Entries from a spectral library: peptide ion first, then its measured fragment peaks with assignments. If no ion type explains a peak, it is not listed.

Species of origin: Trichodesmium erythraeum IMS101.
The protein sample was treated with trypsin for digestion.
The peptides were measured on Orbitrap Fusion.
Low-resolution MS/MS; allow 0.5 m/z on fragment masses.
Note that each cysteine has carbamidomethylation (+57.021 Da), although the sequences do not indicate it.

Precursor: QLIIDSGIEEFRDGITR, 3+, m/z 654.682
(175.0 34) <y1>
(214.1 30) <a2>
(224.1 27) <b2-H2O or y4 2+>
(242.1 19) <b2>
(338.2 18) <b3-NH3>
(432.7 17) <y7 2+>
(446.2 31) <y4>
(562.2 47) <y9 2+>
(566.2 19) <b5-NH3>
(648.9 27) <precursor-H2O 3+>
(690.8 100) <y12 2+>
(748.2 81) <y13 2+>
(804.8 85) <y14 2+>
(861.3 86) <y15 2+>
(1105.5 20) <y9-NH3>
Chance of being right: 99%

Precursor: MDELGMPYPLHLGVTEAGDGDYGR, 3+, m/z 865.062
(175.1 26) <y1>
(247.0 37) <b2>
(358.1 26) <b3-H2O>
(376.0 28) <b3>
(395.1 37) <y3>
(567.1 33) <y5>
(723.8 37) <y14 2+>
(739.2 30) <y7>
(777.6 53) <b14 2+>
(810.4 28) <y8>
(829.3 46) <y16 2+>
(959.3 37) <y18 2+>
(1040.4 42) <y10>
(1196.4 100) <y12>
(1197.4 35) <y12 13C>
(1309.5 39) <y13>
(1310.5 32) <y13 13C>
Chance of being right: 99%